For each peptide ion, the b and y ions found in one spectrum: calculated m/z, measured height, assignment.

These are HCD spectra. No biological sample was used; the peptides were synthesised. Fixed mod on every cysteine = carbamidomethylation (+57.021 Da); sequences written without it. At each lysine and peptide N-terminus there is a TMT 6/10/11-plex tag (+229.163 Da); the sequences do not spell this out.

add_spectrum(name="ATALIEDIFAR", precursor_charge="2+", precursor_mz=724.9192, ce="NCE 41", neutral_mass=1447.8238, mass_to_charge=[175.12, 246.16, 301.21, 393.22, 402.26, 473.29, 506.31, 586.38, 621.34, 699.46, 750.38, 828.50, 863.46, 943.53, 976.55, 1047.58, 1056.61, 1148.63, 1203.68], rel=[78, 11, 37, 12, 32, 52, 100, 82, 21, 34, 7, 13, 8, 78, 7, 10, 7, 13, 2], annotation=["y1", "y2", "b1", "y3", "b2", "b3", "y4", "b4", "y5", "b5", "y6", "b6", "y7", "b7", "y8", "y9", "b8", "y10", "b9"])

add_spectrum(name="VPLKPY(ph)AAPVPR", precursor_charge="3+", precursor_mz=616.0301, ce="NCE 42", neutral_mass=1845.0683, mass_to_charge=[175.12, 272.17, 329.24, 371.24, 426.29, 448.82, 468.29, 475.73, 539.33, 539.38, 610.37, 618.86, 654.38, 689.90, 759.43, 787.96, 853.40, 896.63, 950.45], rel=[24, 63, 100, 2, 4, 46, 25, 9, 5, 6, 9, 4, 19, 20, 27, 3, 3, 3, 39], annotation=["y1", "y2", "b1", "y3", "b2", "b4²⁺", "y4", "y8²⁺", "y5", "b3", "y6", "b6²⁺", "b7²⁺", "b8²⁺", "y11²⁺", "b10²⁺", "y7", "b4", "y8"])

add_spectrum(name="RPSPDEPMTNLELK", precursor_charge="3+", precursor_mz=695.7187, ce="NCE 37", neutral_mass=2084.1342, mass_to_charge=[285.68, 376.28, 386.27, 391.72, 456.24, 489.36, 504.77, 570.29, 618.40, 620.81, 677.83, 731.49, 734.38, 782.44, 798.90, 845.53, 911.48, 946.58, 1077.62, 1139.57, 1174.67, 1240.62, 1303.71, 1354.66], rel=[3, 46, 12, 100, 27, 45, 35, 16, 38, 9, 20, 15, 4, 28, 3, 13, 16, 13, 2, 5, 4, 1, 1, 4], annotation=["b3²⁺", "y1", "b1", "b5²⁺", "b6²⁺", "y2", "b7²⁺", "b8²⁺", "y3", "b9²⁺", "b10²⁺", "y4", "b11²⁺", "b5", "b12²⁺", "y5", "b6", "y6", "y7", "b8", "y8", "b9", "y9", "b10"])